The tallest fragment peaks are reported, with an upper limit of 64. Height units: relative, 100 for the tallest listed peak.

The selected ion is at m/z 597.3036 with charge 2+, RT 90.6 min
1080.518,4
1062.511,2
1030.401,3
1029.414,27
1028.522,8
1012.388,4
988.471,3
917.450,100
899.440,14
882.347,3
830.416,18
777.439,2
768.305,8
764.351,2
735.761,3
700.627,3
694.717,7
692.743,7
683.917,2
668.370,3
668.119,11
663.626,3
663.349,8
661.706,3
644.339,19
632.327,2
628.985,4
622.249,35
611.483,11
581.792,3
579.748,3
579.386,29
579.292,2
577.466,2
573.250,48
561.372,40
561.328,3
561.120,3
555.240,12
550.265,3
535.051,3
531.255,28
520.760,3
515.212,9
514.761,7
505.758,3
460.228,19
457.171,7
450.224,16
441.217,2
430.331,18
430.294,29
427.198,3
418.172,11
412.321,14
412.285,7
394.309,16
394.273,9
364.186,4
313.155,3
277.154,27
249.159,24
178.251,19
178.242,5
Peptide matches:
* IYSWILDHF (near certain)
Intensity explained: 39%; Bonds covered: 7 of 8; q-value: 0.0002; Order not shown by the fragments: D7-H8
Interpreted peaks: 249.159 = a2 | 277.154 = b2 | 364.186 = b3 | 418.172 = y3 | 450.224 = y7-H2O 2+ | 505.758 = b8-H2O 2+ | 514.761 = b8 2+ | 531.255 = y4 | 550.265 = b4 | 644.339 = y5 | 663.349 = b5 | 830.416 = y6 | 899.440 = y7-H2O | 917.450 = y7 | 1028.522 = b8 | 1062.511 = y8-H2O | 1080.518 = y8

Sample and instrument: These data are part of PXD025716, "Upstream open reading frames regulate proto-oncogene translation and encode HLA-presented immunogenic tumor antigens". The origin of the sample is Homo sapiens. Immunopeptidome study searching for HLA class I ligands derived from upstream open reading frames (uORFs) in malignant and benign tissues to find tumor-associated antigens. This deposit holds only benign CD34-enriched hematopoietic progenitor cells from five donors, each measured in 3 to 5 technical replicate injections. The sample: material: CD34-enriched hematopoietic progenitor cells from mobilized blood; clinical group: benign (no hematological malignancy); extract: HLA class I peptides (W6/32 immunoaffinity); method: nano-LC-MS/MS, Orbitrap Fusion Lumos, CID, positive. The workflow contained no protease digestion step. Note that fragmentation was by CID.